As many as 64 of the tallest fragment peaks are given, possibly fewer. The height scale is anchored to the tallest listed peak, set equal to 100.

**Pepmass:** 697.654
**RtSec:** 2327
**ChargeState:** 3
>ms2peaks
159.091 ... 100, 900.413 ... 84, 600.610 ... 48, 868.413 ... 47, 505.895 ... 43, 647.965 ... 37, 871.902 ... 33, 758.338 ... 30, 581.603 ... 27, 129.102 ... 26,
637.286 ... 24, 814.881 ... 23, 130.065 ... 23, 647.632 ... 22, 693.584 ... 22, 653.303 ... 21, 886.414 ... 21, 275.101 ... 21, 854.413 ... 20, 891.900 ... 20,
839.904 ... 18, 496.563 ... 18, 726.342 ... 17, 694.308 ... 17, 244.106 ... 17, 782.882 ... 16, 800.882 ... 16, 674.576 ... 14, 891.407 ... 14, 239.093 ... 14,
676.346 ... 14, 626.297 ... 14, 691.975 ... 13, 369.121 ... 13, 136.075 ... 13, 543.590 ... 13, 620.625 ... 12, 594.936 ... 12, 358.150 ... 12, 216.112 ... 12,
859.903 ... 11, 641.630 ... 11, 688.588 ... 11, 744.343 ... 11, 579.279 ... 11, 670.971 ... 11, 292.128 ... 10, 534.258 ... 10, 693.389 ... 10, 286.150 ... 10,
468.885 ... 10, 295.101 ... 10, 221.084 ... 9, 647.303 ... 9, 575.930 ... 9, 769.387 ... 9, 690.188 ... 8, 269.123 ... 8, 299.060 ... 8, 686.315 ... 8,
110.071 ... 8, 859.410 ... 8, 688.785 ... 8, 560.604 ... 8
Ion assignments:
292.128 y2
286.150 b2
637.286 b10++
694.308 b11++
758.338 b12++
814.881 b13++
871.902 b14++
900.413 b15++
269.123 b2-NH3
891.407 b15-H2O++
891.900 b15-NH3++
691.975 parent-NH3+++
358.150 internal-NGW
110.071 Imm-H
136.075 Imm-Y
159.091 Imm-W
Peptide call: ERPSAYM[Oxidation]REHNQLNGWS
Posterior probability: 0.90
Modifications: oxidation on M7
Elemental formula: C88H131N29O29S
Calculated monoisotopic mass: 2089.9388 Da
Explained intensity: 35%
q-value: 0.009

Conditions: Species sampled: Homo sapiens. Sample details: material: tumor tissue; clinical group: clear cell renal cell carcinoma; extract: HLA class II peptides (Tü39 and L243 immunoprecipitation). No enzymatic digestion preceded the measurement of these peptides. Instrument used: LTQ Orbitrap. Fragmentation used: HCD.